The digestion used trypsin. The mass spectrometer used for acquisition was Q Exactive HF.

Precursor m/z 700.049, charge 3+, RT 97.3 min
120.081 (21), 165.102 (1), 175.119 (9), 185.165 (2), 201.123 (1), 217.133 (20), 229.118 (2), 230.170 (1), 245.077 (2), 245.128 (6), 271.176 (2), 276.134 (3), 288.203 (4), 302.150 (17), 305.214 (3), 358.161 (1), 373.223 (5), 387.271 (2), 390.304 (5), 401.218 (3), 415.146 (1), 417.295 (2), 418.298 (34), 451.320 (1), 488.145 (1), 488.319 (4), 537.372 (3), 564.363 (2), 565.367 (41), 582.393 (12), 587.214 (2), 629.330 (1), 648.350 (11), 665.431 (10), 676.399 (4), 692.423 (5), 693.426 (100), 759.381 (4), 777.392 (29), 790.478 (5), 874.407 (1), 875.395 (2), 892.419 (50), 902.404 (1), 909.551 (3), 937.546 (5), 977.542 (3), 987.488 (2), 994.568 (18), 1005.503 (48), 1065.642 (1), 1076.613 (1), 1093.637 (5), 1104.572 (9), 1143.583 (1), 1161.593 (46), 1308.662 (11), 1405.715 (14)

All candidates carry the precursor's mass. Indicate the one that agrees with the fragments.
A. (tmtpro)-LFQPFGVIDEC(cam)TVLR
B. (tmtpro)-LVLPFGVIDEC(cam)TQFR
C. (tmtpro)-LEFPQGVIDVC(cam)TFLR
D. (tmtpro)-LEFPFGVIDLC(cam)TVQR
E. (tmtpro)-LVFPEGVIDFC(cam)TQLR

(tmtpro)-LFQPFGVIDEC(cam)TVLR, listed as A. Matched b and y ions: 19 for A, 2 for B, 3 for C, 2 for D and 3 for E.

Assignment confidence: high
Explained peaks: 175.119 y1, 288.203 y2, 387.271 y3, 488.319 y4, 648.350 y5, 777.392 y6, 892.419 y7, 1005.503 y8, 1104.572 y9, 1161.593 y10, 1308.662 y11, 1405.715 y12, 418.298 b1, 565.367 b2, 693.426 b3, 790.478 b4, 937.546 b5, 994.568 b6, 1093.637 b7, 271.176 y2-NH3, 759.381 y6-H2O, 874.407 y7-H2O, 875.395 y7-NH3, 987.488 y8-H2O, 1143.583 y10-H2O, 676.399 b3-NH3, 977.542 b6-NH3, 1076.613 b7-NH3, 390.304 a1, 537.372 a2, 665.431 a3, 909.551 a5, 1065.642 a7, 201.123 int(TV), 217.133 int(PF-CO), 229.118 int(ID), 245.077 int(DE), 245.128 int(PF), 276.134 int(FQ), 302.150 int(PFG), 358.161 int(IDE), 401.218 int(PFGV), 629.330 int(PFGVID), 120.081 imm F, 305.214 tag ion